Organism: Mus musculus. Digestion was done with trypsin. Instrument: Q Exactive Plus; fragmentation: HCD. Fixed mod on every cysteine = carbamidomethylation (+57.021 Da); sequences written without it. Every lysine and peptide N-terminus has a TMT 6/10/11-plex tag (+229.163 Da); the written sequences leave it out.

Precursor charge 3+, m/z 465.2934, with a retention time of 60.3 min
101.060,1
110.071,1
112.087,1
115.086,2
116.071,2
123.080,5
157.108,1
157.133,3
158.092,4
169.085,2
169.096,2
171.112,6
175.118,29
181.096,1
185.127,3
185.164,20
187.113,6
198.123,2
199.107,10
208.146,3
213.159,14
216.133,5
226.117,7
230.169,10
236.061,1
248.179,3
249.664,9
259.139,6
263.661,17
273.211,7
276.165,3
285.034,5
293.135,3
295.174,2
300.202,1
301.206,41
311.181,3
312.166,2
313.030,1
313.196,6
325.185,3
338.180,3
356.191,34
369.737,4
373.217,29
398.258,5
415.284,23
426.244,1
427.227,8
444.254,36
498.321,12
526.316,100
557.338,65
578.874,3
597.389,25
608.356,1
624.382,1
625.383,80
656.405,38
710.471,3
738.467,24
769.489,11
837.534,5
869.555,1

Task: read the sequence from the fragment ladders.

Neutral mass 1392.858 Da (precursor m/z 465.2934, 3+).

For the y series, read from the C-terminus and start from water plus a proton (19.018):
y1 175.118: +156.100 = R
y2 276.165: +101.047 = T
y3 373.217: +97.052 = P
y4 444.254: +71.037 = A
y5 557.338: +113.084 = L/I
y6 656.405: +99.067 = V
y7 769.489: +113.084 = L/I
End of the y ladder to MH+: 624.38 = an unassigned stretch

b-ion series, N-terminus onward, starting at 1.007 (a proton):
b1 301.206: +300.199 = A with the terminal +229.16
b2 398.258: +97.052 = P
b3 526.316: +128.058 = Q
b4 625.383: +99.067 = V
b5 738.467: +113.084 = L/I
b6 837.534: +99.067 = V

Sequence matched: APQVLVLAPTR (theoretical mass 1392.866 Da). Caveat: nothing in these steps tells L from I.

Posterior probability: 99%
Ion assignments: 112.09 [imm(R-NH3)]; 157.11 [y1-H2O]; 157.13 [LA-CO internal]; 158.09 [y1-NH3]; 169.10 [AP internal]; 171.11 [PT-CO internal]; 175.12 [y1]; 181.10 [PT-H2O internal]; 185.13 [LA internal]; 185.16 [VL-CO internal]; 187.11 [y3^2+]; 198.12 [PQ-CO internal]; 199.11 [PT internal]; 213.16 [VL internal]; 226.12 [PQ internal]; 230.17 [cleaved tag]; 259.14 [y2-NH3]; 273.21 [a1]; 276.17 [y2]; 301.21 [b1]; 325.19 [PQV internal]; 356.19 [y3-NH3]; 373.22 [y3]; 398.26 [b2]; 426.24 [y4-H2O]; 427.23 [y4-NH3]; 444.25 [y4]; 498.32 [a3]; 526.32 [b3]; 557.34 [y5]; 597.39 [a4]; 608.36 [b4-NH3]; 625.38 [b4]; 656.41 [y6]; 710.47 [a5]; 738.47 [b5]; 769.49 [y7]; 837.53 [b6]